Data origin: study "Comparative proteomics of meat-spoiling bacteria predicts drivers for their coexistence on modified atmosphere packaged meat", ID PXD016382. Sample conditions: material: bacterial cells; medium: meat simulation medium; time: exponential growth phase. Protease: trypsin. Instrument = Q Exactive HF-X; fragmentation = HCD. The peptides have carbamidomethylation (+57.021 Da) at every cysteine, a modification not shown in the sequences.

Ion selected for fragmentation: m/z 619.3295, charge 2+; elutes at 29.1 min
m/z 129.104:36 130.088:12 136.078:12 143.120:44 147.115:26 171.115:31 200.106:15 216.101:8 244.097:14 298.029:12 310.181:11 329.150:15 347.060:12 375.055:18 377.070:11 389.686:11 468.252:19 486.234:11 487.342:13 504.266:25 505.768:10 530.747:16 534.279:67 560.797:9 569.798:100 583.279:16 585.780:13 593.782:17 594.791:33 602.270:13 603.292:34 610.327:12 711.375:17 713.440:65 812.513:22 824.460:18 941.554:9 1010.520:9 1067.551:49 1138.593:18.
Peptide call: VAGGELKDGTYK
Match confidence: 0.99
Other contenders: none found
PTMs: none; Molecular formula: C54H88N14O19; Monoisotopic mass: 1236.6350 Da; Explained intensity: 59%; Bonds covered: 9 of 11; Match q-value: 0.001; From protein: Extracellular electron transfer flavoprotein PplA (pplA, A0AAW9K6Z1); Location: 59-70; Observed mass: 1236.644 Da; Stretches of unproven order: G4-E5, G9-T10
Annotated peaks:
129.104  y1-18
130.088  y1-17
136.078  imm(Y)
143.120  a2
147.115  y1
171.115  b2
244.097  GGE internal
310.181  y2
468.252  y4
505.768  y9^2
534.279  y10^2
560.797  y11-18^2
569.798  y11^2
583.279  y5
610.327  precursor-18^2
711.375  y6
824.460  y7
1010.520  y9
1067.551  y10
1138.593  y11